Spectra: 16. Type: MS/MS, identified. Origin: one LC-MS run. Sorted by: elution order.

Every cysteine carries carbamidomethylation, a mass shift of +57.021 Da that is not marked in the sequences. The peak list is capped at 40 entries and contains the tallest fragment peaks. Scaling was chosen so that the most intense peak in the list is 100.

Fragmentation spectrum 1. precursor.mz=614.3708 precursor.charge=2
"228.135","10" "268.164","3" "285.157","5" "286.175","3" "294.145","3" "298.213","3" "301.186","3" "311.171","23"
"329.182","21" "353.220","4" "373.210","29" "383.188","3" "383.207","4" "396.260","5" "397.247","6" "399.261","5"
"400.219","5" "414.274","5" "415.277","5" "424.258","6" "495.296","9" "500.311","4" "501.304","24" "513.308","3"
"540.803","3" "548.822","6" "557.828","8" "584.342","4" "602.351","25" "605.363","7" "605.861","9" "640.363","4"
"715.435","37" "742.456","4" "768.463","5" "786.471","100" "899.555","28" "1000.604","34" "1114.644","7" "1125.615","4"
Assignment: LNTIALTKPEK [99%]
Error: +2.9 ppm
Matched intensity: 89%
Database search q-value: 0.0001
Peak assignments: 228.135: b(2); 268.164: internal TIA-H2O; 286.175: internal TIA; 298.213: internal IAL; 301.186: a(3); 311.171: b(3)-H2O; 329.182: b(3); 373.210: y(3); 399.261: internal TIAL; 400.219: internal NTIA; 414.274: internal ALTK; 424.258: b(4)-H2O; 495.296: b(5)-H2O; 501.304: y(4); 513.308: b(5); 548.822: y(10)-H2O++; 557.828: y(10)++; 584.342: y(5)-H2O; 602.351: y(5); 605.363: prec-H2O++; 605.861: prec-NH3++; 715.435: y(6); 768.463: y(7)-H2O; 786.471: y(7); 899.555: y(8); 1000.604: y(9); 1114.644: y(10)

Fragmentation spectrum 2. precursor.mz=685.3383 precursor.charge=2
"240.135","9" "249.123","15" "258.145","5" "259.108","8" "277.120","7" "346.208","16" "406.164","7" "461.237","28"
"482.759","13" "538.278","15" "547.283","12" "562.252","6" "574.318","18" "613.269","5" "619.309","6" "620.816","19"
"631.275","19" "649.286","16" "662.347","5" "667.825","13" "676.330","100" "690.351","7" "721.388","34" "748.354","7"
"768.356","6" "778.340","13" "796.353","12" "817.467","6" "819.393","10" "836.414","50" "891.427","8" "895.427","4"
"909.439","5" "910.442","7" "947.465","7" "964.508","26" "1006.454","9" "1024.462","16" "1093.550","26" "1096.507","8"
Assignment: EFEKDFIDAQK [99%]
Error: +4.3 ppm
Matched intensity: 85%
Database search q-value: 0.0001
Peak assignments: 249.123: a(2); 258.145: y(2)-NH3; 259.108: b(2)-H2O; 277.120: b(2); 346.208: y(3); 406.164: b(3); 461.237: y(4); 482.759: y(8)++; 538.278: y(9)-H2O++; 547.283: y(9)++; 574.318: y(5); 620.816: y(10)++; 631.275: b(5)-H2O; 649.286: b(5); 676.330: prec-H2O++; 721.388: y(6); 768.356: a(6); 778.340: b(6)-H2O; 796.353: b(6); 819.393: y(7)-NH3; 836.414: y(7); 891.427: b(7)-H2O; 909.439: b(7); 964.508: y(8); 1006.454: b(8)-H2O; 1024.462: b(8); 1093.550: y(9)

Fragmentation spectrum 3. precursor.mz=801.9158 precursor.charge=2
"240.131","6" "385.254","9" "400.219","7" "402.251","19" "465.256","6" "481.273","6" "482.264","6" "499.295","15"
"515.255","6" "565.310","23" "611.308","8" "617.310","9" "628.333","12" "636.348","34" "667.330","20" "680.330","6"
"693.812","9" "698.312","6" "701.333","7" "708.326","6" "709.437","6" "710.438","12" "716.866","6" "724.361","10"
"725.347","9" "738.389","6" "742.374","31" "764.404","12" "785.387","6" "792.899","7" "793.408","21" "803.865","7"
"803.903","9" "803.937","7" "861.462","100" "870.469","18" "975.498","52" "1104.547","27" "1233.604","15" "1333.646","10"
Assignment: LGVTQENPQAYVQR [99%]
Error: +0.5 ppm
Matched intensity: 71%
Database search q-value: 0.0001
Peak assignments: 402.251: y(3); 481.273: b(5)-H2O; 482.264: b(5)-NH3; 499.295: b(5); 565.310: y(4); 611.308: b(6)-NH3; 628.333: b(6); 636.348: y(5); 667.330: y(11)++; 716.866: y(12)++; 724.361: b(7)-H2O; 725.347: b(7)-NH3; 742.374: b(7); 764.404: y(6); 793.408: prec-NH3++; 861.462: y(7); 975.498: y(8); 1104.547: y(9); 1333.646: y(11)

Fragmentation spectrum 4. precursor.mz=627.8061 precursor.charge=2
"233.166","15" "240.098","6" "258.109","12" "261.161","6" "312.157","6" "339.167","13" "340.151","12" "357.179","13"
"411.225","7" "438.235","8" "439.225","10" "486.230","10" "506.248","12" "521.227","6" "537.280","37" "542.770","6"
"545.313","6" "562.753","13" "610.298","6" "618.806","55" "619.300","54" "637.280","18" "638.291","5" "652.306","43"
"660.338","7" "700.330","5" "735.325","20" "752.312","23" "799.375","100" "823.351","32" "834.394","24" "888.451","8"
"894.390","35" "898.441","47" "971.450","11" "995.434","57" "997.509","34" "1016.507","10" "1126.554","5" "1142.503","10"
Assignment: QEVVFDYAQR [99%]
Error: -5.1 ppm
Matched intensity: 55%
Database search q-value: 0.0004
Peak assignments: 240.098: b(2)-H2O; 258.109: b(2); 339.167: b(3)-H2O; 340.151: b(3)-NH3; 357.179: b(3); 438.235: b(4)-H2O; 537.280: y(4); 618.806: prec-H2O++; 619.300: prec-NH3++; 652.306: y(5); 700.330: b(6)-H2O; 799.375: y(6); 898.441: y(7); 997.509: y(8); 1126.554: y(9)

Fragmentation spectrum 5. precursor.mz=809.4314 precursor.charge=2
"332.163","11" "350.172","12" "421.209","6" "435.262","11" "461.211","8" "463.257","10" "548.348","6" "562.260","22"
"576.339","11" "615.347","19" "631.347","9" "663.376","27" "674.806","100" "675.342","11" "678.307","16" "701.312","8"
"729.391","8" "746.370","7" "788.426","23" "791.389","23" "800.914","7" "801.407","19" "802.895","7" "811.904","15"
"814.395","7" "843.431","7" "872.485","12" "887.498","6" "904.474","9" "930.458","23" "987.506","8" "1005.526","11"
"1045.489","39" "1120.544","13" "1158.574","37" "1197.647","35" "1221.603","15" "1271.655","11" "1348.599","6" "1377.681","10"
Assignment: YEKPIDINGVDLNK [90%]
Error: +4.5 ppm
Matched intensity: 17%
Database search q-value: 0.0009
Peak assignments: 421.209: b(3); 631.347: b(5); 663.376: y(12)++; 746.370: b(6); 800.914: prec-NH3++; 872.485: y(8); 987.506: y(9); 1197.647: y(11)

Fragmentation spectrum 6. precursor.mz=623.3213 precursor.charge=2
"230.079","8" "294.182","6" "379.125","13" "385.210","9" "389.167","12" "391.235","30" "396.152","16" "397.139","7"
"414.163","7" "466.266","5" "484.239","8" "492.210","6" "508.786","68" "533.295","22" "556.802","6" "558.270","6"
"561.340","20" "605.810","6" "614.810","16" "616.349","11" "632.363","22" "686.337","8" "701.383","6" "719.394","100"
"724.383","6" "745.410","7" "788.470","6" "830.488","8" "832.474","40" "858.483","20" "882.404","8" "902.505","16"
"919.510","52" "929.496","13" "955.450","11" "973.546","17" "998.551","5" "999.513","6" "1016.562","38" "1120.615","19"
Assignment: DNPSLSVSDIAK [99%]
Error: +2.6 ppm
Matched intensity: 63%
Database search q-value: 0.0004
Peak assignments: 230.079: b(2); 385.210: internal PSLS; 389.167: internal SVSD; 396.152: b(4)-H2O; 397.139: b(4)-NH3; 414.163: b(4); 508.786: y(10)++; 533.295: y(5); 556.802: y(11)-H2O++; 614.810: prec-NH3++; 632.363: y(6); 701.383: y(7)-H2O; 719.394: y(7); 832.474: y(8); 919.510: y(9); 998.551: y(10)-H2O; 1016.562: y(10)

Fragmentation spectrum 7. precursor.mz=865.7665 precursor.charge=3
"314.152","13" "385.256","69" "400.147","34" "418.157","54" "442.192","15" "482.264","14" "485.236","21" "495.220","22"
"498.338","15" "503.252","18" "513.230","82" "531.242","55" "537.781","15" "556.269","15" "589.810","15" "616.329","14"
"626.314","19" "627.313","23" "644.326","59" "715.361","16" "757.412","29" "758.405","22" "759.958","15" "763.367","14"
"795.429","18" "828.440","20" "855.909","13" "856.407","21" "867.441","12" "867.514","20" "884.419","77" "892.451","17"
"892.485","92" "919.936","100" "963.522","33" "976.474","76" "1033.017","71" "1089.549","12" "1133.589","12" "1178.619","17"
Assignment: TGDATIVVAGGQESMSQAPHCIPLR [90%]
Error: +7.5 ppm
Matched intensity: 44%
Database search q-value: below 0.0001
Peak assignments: 385.256: y(3); 482.264: y(8)++; 498.338: y(4); 537.781: y(9)-NH3++; 589.810: y(10)++; 757.412: b(8); 763.367: y(13)++; 795.429: y(6); 828.440: b(9); 855.909: y(15)++; 856.407: y(15)++ iso1; 884.419: y(16)++; 892.485: y(7); 919.936: y(17)++; 963.522: y(8); 1178.619: y(10)

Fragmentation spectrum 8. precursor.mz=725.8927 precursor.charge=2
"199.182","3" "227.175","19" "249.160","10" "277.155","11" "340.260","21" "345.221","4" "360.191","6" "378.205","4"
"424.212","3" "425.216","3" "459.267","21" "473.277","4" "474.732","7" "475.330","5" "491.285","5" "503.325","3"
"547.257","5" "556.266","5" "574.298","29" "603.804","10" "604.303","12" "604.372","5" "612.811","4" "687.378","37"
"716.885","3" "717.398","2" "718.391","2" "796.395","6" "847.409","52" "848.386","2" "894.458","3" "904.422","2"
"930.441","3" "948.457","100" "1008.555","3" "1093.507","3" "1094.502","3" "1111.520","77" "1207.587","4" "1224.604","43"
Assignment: LILYTCLDNGLR [99%]
Error: +4.0 ppm
Matched intensity: 95%
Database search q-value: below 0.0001
Peak assignments: 199.182: a(2); 227.175: b(2); 249.160: internal LY-CO; 277.155: internal LY; 340.260: b(3); 345.221: y(3); 360.191: internal LYT-H2O; 378.205: internal LYT; 424.212: y(7)++; 459.267: y(4); 474.732: y(8)++; 475.330: a(4); 491.285: internal ILYT; 503.325: b(4); 547.257: y(9)-H2O++; 556.266: y(9)++; 574.298: y(5); 603.804: y(10)-H2O++; 604.303: y(10)-H2O++ iso1; 604.372: b(5); 612.811: y(10)++; 687.378: y(6); 716.885: prec-H2O++; 847.409: y(7); 930.441: y(8)-H2O; 948.457: y(8); 1093.507: y(9)-H2O; 1094.502: y(9)-NH3; 1111.520: y(9); 1207.587: y(10)-NH3; 1224.604: y(10)

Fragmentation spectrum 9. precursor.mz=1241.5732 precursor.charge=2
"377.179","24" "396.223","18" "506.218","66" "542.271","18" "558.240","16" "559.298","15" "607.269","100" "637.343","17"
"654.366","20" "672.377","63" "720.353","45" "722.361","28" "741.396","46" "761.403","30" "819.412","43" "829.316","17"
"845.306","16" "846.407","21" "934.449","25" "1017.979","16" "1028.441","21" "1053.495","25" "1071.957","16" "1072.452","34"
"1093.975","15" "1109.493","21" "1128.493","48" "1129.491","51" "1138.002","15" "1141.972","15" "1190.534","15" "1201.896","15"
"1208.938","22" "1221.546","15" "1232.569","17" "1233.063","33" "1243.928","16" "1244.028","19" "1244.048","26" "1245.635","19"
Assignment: LIISNMSPNDEGNYDVITESDR [90%]
Error: -0.4 ppm
Matched intensity: 51%
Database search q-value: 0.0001
Peak assignments: 377.179: y(3); 506.218: y(4); 607.269: y(5); 654.366: b(6)-H2O; 672.377: b(6); 720.353: y(6); 741.396: b(7)-H2O; 934.449: y(8); 1028.441: y(18)++; 1071.957: y(19)++; 1072.452: y(19)++ iso1; 1128.493: y(20)++; 1232.569: prec-H2O++; 1233.063: prec-NH3++

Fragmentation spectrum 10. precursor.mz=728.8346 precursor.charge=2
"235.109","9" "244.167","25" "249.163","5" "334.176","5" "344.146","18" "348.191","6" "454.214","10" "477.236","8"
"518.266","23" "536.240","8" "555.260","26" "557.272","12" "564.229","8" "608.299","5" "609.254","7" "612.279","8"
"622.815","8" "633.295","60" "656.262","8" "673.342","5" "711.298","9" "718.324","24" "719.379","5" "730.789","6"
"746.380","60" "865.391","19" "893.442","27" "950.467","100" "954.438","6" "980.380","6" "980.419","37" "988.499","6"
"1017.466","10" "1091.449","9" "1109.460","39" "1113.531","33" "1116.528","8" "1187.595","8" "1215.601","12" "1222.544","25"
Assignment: DDLYGFLDQNTR [99%]
Error: -5.7 ppm
Matched intensity: 50%
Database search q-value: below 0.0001
Peak assignments: 334.176: internal LYG; 344.146: b(3); 518.266: y(4); 557.272: y(9)++; 564.229: b(5); 633.295: y(5); 711.298: b(6); 746.380: y(6); 893.442: y(7); 950.467: y(8); 1113.531: y(9)

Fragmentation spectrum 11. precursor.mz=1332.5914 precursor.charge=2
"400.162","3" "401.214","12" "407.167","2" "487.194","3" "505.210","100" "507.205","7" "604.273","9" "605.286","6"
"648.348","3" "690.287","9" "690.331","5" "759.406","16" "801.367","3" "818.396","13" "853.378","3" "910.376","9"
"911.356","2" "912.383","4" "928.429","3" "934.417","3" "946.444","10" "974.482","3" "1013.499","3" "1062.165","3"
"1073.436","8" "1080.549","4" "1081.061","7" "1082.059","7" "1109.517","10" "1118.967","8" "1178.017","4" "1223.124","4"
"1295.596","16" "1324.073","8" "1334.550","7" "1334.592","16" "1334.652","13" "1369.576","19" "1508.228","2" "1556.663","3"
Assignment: AIMLCTQQYWPAQYGYCEPER [90%]
Error: +2.8 ppm
Matched intensity: 34%
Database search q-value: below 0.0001
Peak assignments: 401.214: y(3); 690.287: y(5); 690.331: b(6); 801.367: b(7)-NH3; 818.396: b(7); 910.376: y(7); 928.429: b(8)-H2O; 946.444: b(8); 1073.436: y(8); 1109.517: b(9); 1295.596: b(10); 1324.073: prec-NH3++; 1369.576: y(11)

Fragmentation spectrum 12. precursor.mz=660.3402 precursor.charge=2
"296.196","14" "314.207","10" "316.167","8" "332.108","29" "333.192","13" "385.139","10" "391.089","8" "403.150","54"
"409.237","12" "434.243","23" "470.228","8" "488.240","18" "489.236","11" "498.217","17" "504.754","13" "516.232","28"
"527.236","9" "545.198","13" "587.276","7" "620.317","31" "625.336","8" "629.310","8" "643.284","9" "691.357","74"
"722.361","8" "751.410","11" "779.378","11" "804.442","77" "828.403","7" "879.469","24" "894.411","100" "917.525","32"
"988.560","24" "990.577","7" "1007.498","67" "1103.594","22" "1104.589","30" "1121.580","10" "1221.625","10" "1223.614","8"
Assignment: SEDALIAWTWK [99%]
Error: +7.6 ppm
Matched intensity: 54%
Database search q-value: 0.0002
Peak assignments: 316.167: y(2)-NH3; 332.108: b(3); 333.192: y(2); 385.139: b(4)-H2O; 403.150: b(4); 434.243: y(3); 498.217: b(5)-H2O; 516.232: b(5); 620.317: y(4); 629.310: b(6); 691.357: y(5); 804.442: y(6); 917.525: y(7); 988.560: y(8); 1103.594: y(9); 1104.589: y(9) iso1

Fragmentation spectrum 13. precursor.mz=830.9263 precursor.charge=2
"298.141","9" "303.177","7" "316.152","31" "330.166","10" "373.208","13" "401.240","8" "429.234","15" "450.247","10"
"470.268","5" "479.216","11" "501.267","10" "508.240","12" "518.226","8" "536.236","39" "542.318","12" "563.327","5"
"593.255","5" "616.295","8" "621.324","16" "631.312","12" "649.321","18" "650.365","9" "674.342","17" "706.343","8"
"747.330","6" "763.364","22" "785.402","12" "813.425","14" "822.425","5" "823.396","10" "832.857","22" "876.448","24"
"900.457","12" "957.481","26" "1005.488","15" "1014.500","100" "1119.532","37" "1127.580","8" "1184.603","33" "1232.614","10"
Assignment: VSELINELFDQPEK [99%]
Error: +1.5 ppm
Matched intensity: 36%
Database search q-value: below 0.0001
Peak assignments: 298.141: b(3)-H2O; 316.152: b(3); 330.166: internal SEL; 373.208: y(3); 401.240: a(4); 429.234: b(4); 501.267: y(4); 542.318: b(5); 616.295: y(5); 763.364: y(6); 785.402: b(7); 876.448: y(7); 1005.488: y(8); 1119.532: y(9); 1232.614: y(10)
Probably mixed in: SDLYGLGGSYSLFAGR (2+, m/z 831.91): 303.177: y(3); 450.247: y(4); 479.216: b(4); 536.236: b(5); 563.327: y(5); 649.321: b(6); 650.365: y(6); 706.343: b(7); 813.425: y(7); 900.457: y(8); 957.481: y(9); 1014.500: y(10); 1127.580: y(11); 1184.603: y(12)

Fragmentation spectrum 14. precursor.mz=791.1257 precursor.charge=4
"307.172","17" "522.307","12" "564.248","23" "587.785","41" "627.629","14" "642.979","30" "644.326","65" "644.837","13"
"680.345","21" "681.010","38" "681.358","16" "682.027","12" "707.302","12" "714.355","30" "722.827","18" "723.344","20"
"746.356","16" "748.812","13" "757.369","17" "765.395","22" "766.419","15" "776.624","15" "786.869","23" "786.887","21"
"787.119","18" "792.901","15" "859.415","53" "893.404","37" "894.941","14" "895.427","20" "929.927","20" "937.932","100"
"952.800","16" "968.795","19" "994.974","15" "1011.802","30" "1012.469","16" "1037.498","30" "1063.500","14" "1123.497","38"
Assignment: KMDEYVASLHLPAFDAHLTELTDEQCK [90%]
Error: -3.4 ppm
Matched intensity: 54%
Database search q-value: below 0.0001
Peak assignments: 564.248: y(4); 587.785: b(10)++; 644.326: b(11)++; 680.345: b(18)+++; 722.827: y(12)++; 786.869: prec-NH3++++; 787.119: prec-NH3++++ iso1; 792.901: b(14)-H2O++; 859.415: b(15)++; 893.404: y(7); 894.941: b(16)++; 937.932: y(16)++; 1011.802: y(26)+++; 1037.498: b(9); 1123.497: y(9)

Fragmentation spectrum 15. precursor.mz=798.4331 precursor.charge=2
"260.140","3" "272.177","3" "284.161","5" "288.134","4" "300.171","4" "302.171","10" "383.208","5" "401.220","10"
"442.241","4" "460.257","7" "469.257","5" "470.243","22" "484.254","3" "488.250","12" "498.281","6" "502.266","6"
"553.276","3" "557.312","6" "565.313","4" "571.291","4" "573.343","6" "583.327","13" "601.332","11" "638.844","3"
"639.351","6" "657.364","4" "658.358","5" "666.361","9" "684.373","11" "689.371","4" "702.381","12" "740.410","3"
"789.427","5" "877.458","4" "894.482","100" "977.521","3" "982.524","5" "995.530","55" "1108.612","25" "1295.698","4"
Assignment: REFLKYGTLDTPR [90%]
Error: +3.1 ppm
Matched intensity: 68%
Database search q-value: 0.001
Peak assignments: 272.177: y(2); 470.243: y(4)-H2O; 488.250: y(4); 583.327: y(5)-H2O; 601.332: y(5); 657.364: b(5)-NH3; 684.373: y(6)-H2O; 702.381: y(6); 789.427: prec-H2O++; 877.458: b(7)-NH3; 894.482: b(7); 977.521: b(8)-H2O; 995.530: b(8); 1108.612: b(9)

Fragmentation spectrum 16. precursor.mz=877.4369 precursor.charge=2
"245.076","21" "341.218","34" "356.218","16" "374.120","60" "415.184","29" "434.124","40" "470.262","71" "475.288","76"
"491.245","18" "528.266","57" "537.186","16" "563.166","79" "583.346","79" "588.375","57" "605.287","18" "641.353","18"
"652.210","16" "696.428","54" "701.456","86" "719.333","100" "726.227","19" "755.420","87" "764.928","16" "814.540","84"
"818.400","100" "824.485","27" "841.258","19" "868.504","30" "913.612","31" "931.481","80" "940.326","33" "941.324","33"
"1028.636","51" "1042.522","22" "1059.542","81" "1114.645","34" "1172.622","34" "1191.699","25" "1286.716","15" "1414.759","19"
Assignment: (+42.01)-M(+15.99)DEEYDVILLGTGLK [99%]
Error: +5.7 ppm
Matched intensity: 40%
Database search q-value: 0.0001
Peak assignments: 374.120: internal DEE; 434.124: b(3); 475.288: y(5); 537.186: internal DEEY; 563.166: b(4); 588.375: y(6); 701.456: y(7); 726.227: b(5); 814.540: y(8); 841.258: b(6); 913.612: y(9); 940.326: b(7); 941.324: b(7) iso1; 1028.636: y(10); 1191.699: y(11)
Probably mixed in: DADILIFVIPHQFVK (2+, m/z 878.00): 415.184: b(4); 528.266: b(5); 641.353: b(6); 755.420: y(6); 868.504: y(7); 1114.645: y(9)

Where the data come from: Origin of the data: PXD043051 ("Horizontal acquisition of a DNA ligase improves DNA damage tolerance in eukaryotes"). This one is from Adineta vaga. Sample details: material: whole animal soluble protein extract. Digested with trypsin. The instrument was timsTOF Pro.